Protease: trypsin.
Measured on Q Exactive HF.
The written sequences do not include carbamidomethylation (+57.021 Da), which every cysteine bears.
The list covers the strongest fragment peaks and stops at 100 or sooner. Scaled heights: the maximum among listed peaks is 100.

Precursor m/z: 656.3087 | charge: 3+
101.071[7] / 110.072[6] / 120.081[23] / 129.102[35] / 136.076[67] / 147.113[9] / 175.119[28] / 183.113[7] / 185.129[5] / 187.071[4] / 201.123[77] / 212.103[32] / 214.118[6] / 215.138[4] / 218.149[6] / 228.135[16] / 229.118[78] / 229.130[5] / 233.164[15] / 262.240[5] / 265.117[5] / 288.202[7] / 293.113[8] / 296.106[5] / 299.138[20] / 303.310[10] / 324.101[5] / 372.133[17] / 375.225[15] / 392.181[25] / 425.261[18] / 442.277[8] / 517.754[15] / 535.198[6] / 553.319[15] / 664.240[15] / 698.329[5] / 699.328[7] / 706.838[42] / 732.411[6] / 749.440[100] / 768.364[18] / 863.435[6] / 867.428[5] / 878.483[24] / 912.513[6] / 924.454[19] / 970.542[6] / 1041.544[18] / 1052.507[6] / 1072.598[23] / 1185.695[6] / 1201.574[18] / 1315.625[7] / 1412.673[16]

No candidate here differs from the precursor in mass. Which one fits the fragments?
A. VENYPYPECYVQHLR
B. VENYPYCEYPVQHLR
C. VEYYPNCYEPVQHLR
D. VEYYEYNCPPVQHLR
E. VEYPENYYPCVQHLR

Answer: C, VEYYPNCYEPVQHLR. Counting the matched b and y ions gives 6 for A, 10 for B, 14 for C, 10 for D and 6 for E.

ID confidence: 0.99
Fragment matches: immonium Q = 101.071, immonium H = 110.072, immonium Y = 136.076, y1 = 175.119, a2 = 201.123, internal PN = 212.103, internal VQ = 228.135, b2 = 229.118, internal EY-28 = 265.117, y2 = 288.202, internal EY = 293.113, internal CY-28 = 296.106, internal CY = 324.101, internal PNC = 372.133, y6^2+ = 375.225, b3 = 392.181, y3 = 425.261, internal YPNC = 535.198, y4 = 553.319, internal PNCYE = 664.240, y11-17^2+ = 698.329, y11^2+ = 706.838, y6-17 = 732.411, y6 = 749.440, y7 = 878.483, y8 = 1041.544, y9 = 1201.574, y10 = 1315.625, y11 = 1412.673